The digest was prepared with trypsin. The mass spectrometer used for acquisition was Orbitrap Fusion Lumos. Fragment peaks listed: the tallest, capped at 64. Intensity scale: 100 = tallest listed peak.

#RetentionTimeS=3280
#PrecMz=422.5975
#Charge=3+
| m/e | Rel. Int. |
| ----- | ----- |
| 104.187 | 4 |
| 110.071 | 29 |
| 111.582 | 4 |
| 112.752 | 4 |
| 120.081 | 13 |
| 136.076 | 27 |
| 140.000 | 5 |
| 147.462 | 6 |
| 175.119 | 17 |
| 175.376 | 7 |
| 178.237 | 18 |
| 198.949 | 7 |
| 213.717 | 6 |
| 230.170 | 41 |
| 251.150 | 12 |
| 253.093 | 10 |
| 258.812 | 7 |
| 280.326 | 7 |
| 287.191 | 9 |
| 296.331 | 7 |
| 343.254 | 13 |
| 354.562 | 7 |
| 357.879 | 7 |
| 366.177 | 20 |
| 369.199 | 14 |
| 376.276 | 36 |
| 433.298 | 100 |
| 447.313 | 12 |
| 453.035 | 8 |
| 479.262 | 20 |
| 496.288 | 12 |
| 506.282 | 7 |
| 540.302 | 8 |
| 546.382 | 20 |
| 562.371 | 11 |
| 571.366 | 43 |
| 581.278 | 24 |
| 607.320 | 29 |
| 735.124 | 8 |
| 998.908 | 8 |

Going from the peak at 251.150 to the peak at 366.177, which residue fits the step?
Gap: 115.027 | Match: aspartate (D) | Residue mass: 115.027

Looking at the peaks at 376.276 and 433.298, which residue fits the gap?
The two peaks differ by 57.022; this matches glycine (G), residue mass 57.021.

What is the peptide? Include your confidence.
LHDLQLLGK(tmt), very high, 99%

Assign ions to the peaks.
  376.276 y1
  433.298 y2
  546.382 y3
  251.150 b2
  366.177 b3
  479.262 b4
  607.320 b5
  253.093 HD internal
  110.071 imm H
  230.170 intact tag

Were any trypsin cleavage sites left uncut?
The peptide contains none.